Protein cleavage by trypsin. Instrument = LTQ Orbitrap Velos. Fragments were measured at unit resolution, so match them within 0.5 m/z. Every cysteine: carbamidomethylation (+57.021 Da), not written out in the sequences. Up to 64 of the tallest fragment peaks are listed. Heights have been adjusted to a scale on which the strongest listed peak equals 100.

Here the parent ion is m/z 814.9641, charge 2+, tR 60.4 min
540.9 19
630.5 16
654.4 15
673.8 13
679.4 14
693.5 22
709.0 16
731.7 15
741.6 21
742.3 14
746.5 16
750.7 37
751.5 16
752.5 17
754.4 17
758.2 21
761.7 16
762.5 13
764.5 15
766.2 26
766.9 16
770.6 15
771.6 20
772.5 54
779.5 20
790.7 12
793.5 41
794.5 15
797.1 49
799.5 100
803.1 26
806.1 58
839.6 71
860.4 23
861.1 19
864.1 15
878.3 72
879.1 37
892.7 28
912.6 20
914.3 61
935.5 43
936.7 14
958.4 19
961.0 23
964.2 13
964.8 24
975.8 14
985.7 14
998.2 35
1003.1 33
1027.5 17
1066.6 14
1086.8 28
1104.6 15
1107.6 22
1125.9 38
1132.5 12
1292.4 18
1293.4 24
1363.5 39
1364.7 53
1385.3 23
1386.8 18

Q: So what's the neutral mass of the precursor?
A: Mass (neutral) 1627.914 Da, computed as (m/z − 1.00728) × 2.

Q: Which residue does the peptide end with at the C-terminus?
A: K (lysine).

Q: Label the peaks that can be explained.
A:
860.4	y7
1363.5	y12
746.5	y13^2
654.4	b6
958.4	y8-NH3
1107.6	b10-H2O
806.1	precursor-H2O^2

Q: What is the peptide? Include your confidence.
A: HKAGFLDLKDFLPK (confident, 99%)

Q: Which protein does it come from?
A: Talin-1 (TLN1, Q9Y490), residues 255 to 268.

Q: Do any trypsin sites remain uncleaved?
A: The chain stayed uncut after K2 and K9, which makes 2.